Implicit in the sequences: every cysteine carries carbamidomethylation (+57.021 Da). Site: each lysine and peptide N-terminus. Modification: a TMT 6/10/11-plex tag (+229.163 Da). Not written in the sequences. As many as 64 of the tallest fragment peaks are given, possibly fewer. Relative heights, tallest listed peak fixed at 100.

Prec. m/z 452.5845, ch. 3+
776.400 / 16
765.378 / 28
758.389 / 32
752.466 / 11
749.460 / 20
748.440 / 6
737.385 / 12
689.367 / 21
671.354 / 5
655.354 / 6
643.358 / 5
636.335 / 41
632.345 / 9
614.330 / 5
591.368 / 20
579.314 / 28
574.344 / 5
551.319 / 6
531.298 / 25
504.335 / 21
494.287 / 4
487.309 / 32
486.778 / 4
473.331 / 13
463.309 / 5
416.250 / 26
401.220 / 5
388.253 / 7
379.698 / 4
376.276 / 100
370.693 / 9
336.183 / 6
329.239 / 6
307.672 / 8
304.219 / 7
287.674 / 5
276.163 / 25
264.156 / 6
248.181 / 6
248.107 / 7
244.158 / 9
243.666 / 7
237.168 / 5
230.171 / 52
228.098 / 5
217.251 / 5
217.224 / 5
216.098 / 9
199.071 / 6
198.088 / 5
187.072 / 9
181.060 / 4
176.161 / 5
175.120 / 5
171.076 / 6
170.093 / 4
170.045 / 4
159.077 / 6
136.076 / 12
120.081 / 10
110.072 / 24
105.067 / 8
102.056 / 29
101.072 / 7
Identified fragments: y(1)+ (376.28), y(2)+ (504.34), y(3)+ (591.37), b(1)+ (416.25), b(2)+ (579.31), b(3)+ (636.34), b(4)+ (765.38), y(2)-NH3+ (487.31), y(2)-NH3++ (244.16), y(3)-NH3+ (574.34), y(3)-NH3++ (287.67), a(1)+ (388.25), a(2)+ (551.32), a(4)+ (737.39), GE-CO internal (159.08), GE internal (187.07), SQ-H2O internal (198.09), SQ internal (216.10), Imm-Q (101.07), Imm-E (102.06), Imm-Y (136.08), cleaved tag (230.17)
ID: WYGESQK
Estimated confidence: almost certain
Modified residues: only the fixed ones | Formula: C57[13C]8H96N12[15N]2O17 | Mass error: +2.2 ppm | Intensity explained: 55% | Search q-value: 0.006 | From protein: Outer mitochondrial transmembrane helix translocase (Atad1, Q505J9) | Residues: 166-172 | Protein's organism: Rattus norvegicus

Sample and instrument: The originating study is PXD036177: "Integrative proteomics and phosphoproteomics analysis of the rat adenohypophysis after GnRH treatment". The biological source of the sample is Rattus norvegicus. Recorded for this sample: material: adenohypophysis; multiplexed conditions: negative control and GnRH (gonadorelin) treated. Digestion enzyme: trypsin. MS2 spectra: HCD, acquired on Q Exactive HF.